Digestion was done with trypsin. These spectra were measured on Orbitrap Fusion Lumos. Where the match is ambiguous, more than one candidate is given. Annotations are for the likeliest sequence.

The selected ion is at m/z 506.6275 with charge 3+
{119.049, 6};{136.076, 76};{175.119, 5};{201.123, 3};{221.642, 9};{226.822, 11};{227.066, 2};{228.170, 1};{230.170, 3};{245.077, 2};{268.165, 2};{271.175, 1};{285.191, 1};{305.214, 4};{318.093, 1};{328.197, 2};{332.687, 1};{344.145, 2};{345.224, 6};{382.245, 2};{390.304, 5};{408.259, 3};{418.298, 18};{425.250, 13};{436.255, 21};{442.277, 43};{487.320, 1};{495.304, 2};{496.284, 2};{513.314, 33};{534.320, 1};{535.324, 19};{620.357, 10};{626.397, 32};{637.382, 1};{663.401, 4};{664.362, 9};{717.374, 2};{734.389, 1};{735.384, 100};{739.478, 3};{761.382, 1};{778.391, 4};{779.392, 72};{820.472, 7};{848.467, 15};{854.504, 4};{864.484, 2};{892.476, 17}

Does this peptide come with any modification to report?
Yes, namely a TMTpro tag on the N-terminus.

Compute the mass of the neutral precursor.
Mass (neutral) 1516.861 Da, computed as (m/z − 1.00728) × 3.

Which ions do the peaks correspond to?
ion	m/z
y1	175.119
y3	345.224
y4	442.277
y4++	221.642
y5	513.314
y6	626.397
y7	739.478
y8	854.504
b1	436.255
b2	535.324
b3	664.362
b4	779.392
b5	892.476
y2-NH3	271.175
y3-NH3	328.197
y4-NH3	425.250
y5-NH3	496.284
b4-H2O	761.382
a1	408.259
a5	864.484
internal ED-H2O	227.066
internal ED	245.077
internal PGL	268.165
internal VED	344.145
cleaved tag	305.214

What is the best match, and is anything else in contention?
(+304.21)-MVEDILAPGLR
Est. probability: 99%

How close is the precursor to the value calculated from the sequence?
The calculated m/z equals 506.6275; accordingly, the error equals -0.1 ppm.

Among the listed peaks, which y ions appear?
y1, y3, y4, y5, y6, y7 and y8.